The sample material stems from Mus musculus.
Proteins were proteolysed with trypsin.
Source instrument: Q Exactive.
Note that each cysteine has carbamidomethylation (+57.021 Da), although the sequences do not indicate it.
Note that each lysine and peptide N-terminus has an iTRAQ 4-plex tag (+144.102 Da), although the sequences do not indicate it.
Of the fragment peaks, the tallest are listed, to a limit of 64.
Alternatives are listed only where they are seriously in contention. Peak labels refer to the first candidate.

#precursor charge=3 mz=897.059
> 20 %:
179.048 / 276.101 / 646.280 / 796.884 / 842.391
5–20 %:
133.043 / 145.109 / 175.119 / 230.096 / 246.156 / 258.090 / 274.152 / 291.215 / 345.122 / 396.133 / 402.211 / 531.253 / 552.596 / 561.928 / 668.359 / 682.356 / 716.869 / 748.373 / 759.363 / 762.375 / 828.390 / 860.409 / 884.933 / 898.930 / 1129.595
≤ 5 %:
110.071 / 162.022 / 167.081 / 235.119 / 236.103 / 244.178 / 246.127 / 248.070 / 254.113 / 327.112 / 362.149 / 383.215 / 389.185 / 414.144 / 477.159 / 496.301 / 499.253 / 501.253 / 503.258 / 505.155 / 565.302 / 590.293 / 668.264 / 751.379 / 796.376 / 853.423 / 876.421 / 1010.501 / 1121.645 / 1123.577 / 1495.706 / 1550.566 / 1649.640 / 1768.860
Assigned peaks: imm H (110.071), imm C(cam) (133.043), intact tag (145.109), y1 (179.048), int(PH) (235.119), a1 (246.156), int(CS) (248.070), y2-18 (258.090), b1 (274.152), y2 (276.101), int(PCS-18) (327.112), int(PCS) (345.122), y3 (389.185), b2 (402.211), a3 (503.258), int(PCSC) (505.155), b3 (531.253), b8^2+ (565.302), b4 (646.280), int(PHCCL) (668.264), b10^2+ (682.356), b5 (759.363), b11^2+ (762.375), b12^2+ (842.391), b6 (860.409), b13^2+ (898.930), b8 (1129.595)
Proposed sequence: EQEDLTLRPHCCLPCSCLPC (confidence 0.99)
Mods: only the fixed ones
Calculated monoisotopic mass: 2688.1709 Da
Share of listed intensity explained: 63%
Observed mass: 2688.155 Da
Cleavage: one end was not made by the enzyme